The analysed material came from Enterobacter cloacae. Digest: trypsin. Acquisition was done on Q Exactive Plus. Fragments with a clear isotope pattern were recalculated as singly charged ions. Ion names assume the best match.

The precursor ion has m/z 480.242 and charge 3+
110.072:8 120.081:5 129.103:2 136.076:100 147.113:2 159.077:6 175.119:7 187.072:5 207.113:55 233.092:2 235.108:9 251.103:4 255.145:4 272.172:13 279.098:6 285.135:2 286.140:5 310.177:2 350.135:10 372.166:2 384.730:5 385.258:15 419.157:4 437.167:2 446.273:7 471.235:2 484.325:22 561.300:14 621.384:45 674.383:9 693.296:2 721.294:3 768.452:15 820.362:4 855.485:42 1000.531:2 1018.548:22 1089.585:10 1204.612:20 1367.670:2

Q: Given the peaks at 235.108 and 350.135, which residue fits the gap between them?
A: The two peaks differ by 115.027; this matches aspartate (D), residue mass 115.027.

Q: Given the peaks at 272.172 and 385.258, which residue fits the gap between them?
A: With a residue mass of 113.084, leucine or isoleucine (L/I) matches the gap of 113.086.

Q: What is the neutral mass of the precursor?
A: 1437.704 Da, i.e. (m/z − 1.00728) × 3.

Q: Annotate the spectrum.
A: 110.072 immonium H, 120.081 immonium F, 136.076 immonium Y, 159.077 internal DA-CO, 175.119 y1, 187.072 internal DA, 207.113 a2, 233.092 internal YS-H2O, 235.108 b2, 251.103 internal YS, 255.145 y2-NH3, 272.172 y2, 279.098 internal YD, 285.135 internal FH, 350.135 b3, 372.166 internal SFH, 384.730 y6^2, 385.258 y3, 437.167 internal DAYS, 471.235 internal SFHV, 484.325 y4, 621.384 y5, 768.452 y6, 855.485 y7, 1000.531 y8-H2O, 1018.548 y8, 1089.585 y9, 1204.612 y10, 1367.670 y11

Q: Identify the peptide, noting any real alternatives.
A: AYDAYSFHVLPR (confidence 0.99)

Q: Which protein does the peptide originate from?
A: Ubiquinone/menaquinone biosynthesis C-methyltransferase UbiE (ubiE, A0A157F6N8), residues 182 to 193; it is shared, with other genes numbering 1.

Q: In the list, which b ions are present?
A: b2 and b3.